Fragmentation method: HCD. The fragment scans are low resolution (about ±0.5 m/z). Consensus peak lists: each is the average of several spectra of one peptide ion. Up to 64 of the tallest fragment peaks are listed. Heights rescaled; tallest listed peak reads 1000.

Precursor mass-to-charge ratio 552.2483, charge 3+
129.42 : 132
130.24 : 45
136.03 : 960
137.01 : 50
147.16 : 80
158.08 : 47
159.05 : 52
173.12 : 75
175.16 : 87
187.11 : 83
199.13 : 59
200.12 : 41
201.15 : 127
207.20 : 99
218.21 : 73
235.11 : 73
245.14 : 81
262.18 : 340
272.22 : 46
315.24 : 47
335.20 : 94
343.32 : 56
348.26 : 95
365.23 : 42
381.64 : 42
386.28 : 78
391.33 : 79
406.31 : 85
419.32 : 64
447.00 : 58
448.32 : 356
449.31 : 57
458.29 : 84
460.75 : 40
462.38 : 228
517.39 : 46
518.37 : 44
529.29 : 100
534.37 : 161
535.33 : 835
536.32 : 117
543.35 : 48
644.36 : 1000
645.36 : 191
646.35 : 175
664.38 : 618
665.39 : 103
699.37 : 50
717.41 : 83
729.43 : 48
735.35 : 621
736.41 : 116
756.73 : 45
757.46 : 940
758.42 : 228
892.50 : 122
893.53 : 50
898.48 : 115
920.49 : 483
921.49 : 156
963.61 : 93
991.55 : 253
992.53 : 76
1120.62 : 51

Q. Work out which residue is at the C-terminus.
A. Arginine, written R.

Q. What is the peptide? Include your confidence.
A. DADRADIYAESGESR
How sure: 99%

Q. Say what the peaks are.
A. 136.03 (Imm-Y) | 158.08 (y1-NH3) | 175.16 (y1) | 187.11 (b2) | 245.14 (y2-NH3) | 262.18 (y2) | 391.33 (y3) | 448.32 (y4) | 449.31 (y4 iso1) | 458.29 (b4) | 460.75 (b8 2+) | 517.39 (y5-H2O) | 529.29 (b5) | 535.33 (y5) | 536.32 (y5 iso1) | 644.36 (b6) | 645.36 (b6 iso1) | 664.38 (y6) | 665.39 (y6 iso1) | 717.41 (y7-H2O) | 757.46 (b7) | 758.42 (b7 iso1) | 898.48 (y8) | 920.49 (b8) | 921.49 (b8 iso1) | 991.55 (b9) | 992.53 (b9 iso1) | 1120.62 (b10)